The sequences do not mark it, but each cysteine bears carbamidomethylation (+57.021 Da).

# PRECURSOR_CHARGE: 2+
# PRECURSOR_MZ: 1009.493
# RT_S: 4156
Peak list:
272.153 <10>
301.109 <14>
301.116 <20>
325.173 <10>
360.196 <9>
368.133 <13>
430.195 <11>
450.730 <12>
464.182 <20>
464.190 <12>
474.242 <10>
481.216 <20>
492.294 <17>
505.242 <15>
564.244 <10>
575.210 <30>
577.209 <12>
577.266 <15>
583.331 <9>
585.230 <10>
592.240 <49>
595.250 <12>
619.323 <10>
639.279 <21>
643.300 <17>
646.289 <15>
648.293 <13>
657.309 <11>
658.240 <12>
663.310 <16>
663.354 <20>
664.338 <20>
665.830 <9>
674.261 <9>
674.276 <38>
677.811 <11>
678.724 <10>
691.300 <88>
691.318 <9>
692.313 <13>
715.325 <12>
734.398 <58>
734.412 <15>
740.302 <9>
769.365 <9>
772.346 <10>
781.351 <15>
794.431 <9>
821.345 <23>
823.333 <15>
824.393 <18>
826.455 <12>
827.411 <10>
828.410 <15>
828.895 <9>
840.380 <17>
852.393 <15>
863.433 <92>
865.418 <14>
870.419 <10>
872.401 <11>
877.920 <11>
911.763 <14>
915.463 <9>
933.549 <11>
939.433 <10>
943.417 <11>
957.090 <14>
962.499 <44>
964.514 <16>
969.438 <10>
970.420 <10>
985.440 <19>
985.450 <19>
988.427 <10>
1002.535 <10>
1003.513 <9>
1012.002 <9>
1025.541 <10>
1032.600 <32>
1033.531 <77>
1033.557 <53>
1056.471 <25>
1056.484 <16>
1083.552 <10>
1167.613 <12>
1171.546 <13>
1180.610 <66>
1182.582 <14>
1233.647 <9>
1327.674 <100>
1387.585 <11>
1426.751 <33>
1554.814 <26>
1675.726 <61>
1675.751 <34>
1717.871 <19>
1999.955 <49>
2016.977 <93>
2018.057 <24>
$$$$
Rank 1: NDAYQVFFAVEANGAFVR [99%]
PTMs: none | Formula: C93H132N24O27 | Calculated mass: 2016.9694 Da | Share of listed intensity explained: 43% | Bonds covered: 11 of 17 | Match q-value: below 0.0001 | Observed mass: 2016.971 Da | Residues whose order the peaks leave open: N1-A3, N13-G14, A15-R18
Assigned peaks: y(4) (492.29); y(6) (663.35); y(7) (734.40); y(8) (863.43); y(9) (962.50); y(10) (1033.53); y(11) (1180.61); y(12) (1327.67); y(12)^2+ (664.34); y(13) (1426.75); y(14) (1554.81); y(15) (1717.87); b(3) (301.12); b(4) (464.18); b(5) (592.24); b(6) (691.30); b(8) (985.44); b(9) (1056.48); b(5)-NH3 (575.21); b(6)-NH3 (674.28); b(7)-NH3 (821.35); a(5) (564.24); a(6) (663.31)

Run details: The analysed material came from Chryseobacterium nematophagum. Cleaved with trypsin. Acquisition instrument: timsTOF HT.